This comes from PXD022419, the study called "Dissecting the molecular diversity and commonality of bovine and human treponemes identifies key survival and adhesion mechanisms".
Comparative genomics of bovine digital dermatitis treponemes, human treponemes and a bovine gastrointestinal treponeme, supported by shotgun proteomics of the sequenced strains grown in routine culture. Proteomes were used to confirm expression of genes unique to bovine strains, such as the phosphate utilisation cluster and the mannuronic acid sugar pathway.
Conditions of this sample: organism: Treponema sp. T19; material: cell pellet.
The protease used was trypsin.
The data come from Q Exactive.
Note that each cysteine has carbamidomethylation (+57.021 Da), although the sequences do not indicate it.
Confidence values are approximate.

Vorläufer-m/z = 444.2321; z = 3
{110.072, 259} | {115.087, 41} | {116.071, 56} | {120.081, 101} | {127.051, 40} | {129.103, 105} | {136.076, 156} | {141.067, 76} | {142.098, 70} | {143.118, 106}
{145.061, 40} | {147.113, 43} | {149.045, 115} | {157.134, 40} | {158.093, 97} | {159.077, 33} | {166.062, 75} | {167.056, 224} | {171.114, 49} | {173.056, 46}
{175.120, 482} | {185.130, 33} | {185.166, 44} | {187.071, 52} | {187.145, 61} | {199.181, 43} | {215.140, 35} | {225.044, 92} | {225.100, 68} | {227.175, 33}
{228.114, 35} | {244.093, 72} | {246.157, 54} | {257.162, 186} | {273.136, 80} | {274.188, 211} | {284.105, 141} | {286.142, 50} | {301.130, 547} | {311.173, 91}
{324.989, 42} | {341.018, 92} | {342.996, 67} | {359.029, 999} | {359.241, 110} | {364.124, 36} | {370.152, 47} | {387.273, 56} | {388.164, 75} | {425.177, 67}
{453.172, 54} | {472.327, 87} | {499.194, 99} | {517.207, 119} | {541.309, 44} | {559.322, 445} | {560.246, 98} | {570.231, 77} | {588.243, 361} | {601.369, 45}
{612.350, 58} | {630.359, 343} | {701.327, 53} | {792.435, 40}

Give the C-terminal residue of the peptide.
Arginine (R)

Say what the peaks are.
110.072 (Imm-H) | 136.076 (Imm-Y) | 143.118 (int. GI-CO) | 145.061 (int. DG-CO) | 157.134 (int. AI-CO) | 158.093 (y1-NH3) | 159.077 (int. AD-CO) | 171.114 (int. GI) | 173.056 (int. DG) | 175.120 (y1) | 185.130 (int. AI) | 187.071 (int. AD) | 225.100 (int. HS) | 244.093 (int. ADG) | 257.162 (y2-NH3) | 273.136 (a2) | 274.188 (y2) | 286.142 (int. DGI) | 301.130 (b2) | 370.152 (b3-H2O) | 387.273 (y3) | 388.164 (b3) | 425.177 (int. HSEA) | 499.194 (b4-H2O) | 517.207 (b4) | 541.309 (y5-H2O) | 559.322 (y5) | 560.246 (a5) | 570.231 (b5-H2O) | 588.243 (b5) | 612.350 (y6-H2O) | 630.359 (y6) | 701.327 (b6)

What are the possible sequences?
YHSEAIADGIVR
Chance of being right: 99%

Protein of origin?
Competence protein ComEA helix-hairpin-helix repeat region (HMPREF9195_00859, A0AA87NN62, Treponema medium), residues 278 to 289.

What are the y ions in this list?
y1, y2, y3, y5 and y6.